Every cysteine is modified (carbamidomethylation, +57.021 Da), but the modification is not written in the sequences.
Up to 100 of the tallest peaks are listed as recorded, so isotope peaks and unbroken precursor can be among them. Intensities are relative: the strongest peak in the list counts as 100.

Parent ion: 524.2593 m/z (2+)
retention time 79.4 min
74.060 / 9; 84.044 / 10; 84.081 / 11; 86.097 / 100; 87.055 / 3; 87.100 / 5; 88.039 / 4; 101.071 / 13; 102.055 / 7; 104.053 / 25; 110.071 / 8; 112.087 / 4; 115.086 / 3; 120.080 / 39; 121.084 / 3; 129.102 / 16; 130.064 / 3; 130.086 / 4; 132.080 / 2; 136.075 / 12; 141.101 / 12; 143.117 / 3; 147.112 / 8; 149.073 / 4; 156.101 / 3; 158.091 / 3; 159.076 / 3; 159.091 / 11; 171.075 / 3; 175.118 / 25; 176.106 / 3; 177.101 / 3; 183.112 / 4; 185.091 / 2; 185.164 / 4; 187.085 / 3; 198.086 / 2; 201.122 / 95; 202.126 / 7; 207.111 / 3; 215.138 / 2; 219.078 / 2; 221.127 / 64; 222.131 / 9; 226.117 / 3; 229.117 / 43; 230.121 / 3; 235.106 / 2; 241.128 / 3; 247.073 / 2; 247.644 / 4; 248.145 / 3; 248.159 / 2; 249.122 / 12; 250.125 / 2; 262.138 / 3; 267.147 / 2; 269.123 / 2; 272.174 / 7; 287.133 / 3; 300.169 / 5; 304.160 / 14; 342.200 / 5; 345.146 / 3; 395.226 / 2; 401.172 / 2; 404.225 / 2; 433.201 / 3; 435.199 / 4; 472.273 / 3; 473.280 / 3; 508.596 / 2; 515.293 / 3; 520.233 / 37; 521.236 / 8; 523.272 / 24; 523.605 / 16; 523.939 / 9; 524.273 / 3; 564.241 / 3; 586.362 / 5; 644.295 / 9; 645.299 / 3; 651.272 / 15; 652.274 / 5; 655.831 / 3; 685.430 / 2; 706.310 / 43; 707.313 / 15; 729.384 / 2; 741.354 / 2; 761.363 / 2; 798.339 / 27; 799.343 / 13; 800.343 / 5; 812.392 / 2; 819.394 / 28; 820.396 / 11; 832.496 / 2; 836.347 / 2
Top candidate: DILWSEER
Probability: 0.99
Lower-ranked matches: none close
Modifications: none
Chemical formula: C46H70N12O16
Theoretical neutral mass: 1046.5033 Da
Explained intensity: 50%
From protein: Envoplakin a (evpla, A0A671YGU6)
Taxon: Sparus aurata
Precursor neutral mass: 1046.504 Da
Residues the ladder does not order: D1-I2
Marked peaks: imm E-H2O 84.044; imm L/I 86.097; imm L/I M+1 87.100; a1 88.039; imm E 102.055; imm R-NH3 112.087; y1-NH3 158.091; imm W 159.091; y1 175.118; a2 201.122; a2 M+1 202.126; b2 229.117; b2 M+1 230.121; internal-LW-CO 272.174; y2-NH3 287.133; internal-LW 300.169; y2 304.160; b3 342.200; y5-NH3++ 345.146; y3 433.201; y4 520.233; y4 M+1 521.236; y5 706.310; y5 M+1 707.313; y6 819.394; y6 M+1 820.396

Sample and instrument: The sample originates from Sparus aurata. Protease for the digest: trypsin. Acquisition instrument: Q Exactive.